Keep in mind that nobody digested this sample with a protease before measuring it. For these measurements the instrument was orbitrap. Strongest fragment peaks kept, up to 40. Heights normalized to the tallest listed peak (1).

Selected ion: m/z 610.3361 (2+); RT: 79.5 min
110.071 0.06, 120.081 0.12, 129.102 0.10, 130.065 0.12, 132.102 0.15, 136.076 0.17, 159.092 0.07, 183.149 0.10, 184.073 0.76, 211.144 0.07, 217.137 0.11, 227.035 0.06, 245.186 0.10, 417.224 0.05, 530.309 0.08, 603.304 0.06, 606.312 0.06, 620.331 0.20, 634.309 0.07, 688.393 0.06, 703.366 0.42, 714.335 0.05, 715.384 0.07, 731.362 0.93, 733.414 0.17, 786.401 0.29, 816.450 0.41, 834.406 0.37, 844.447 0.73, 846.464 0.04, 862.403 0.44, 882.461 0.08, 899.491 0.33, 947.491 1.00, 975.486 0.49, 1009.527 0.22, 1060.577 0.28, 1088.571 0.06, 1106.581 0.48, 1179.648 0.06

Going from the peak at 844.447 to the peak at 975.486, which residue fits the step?
Measured gap 131.039 versus residue mass 131.040: a match to methionine (M).

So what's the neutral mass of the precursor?
That works out to 1218.658 Da: (m/z − 1.00728) × 2.

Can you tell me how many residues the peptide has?
The peptide is 9 residues long.

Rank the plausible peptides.
LPYRWQMLI (0.99)

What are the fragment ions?
- 132.102: y(1)
- 136.076: Imm-Y
- 159.092: Imm-W
- 183.149: a(2)
- 211.144: b(2)
- 245.186: y(2)
- 417.224: PYR internal
- 530.309: b(4)
- 603.304: PYRW internal
- 634.309: YRWQ internal
- 731.362: PYRWQ internal
- 816.450: a(6)
- 844.447: b(6)
- 846.464: y(6)
- 862.403: PYRWQM internal
- 947.491: a(7)
- 975.486: b(7)
- 1009.527: y(7)
- 1060.577: a(8)
- 1088.571: b(8)
- 1106.581: y(8)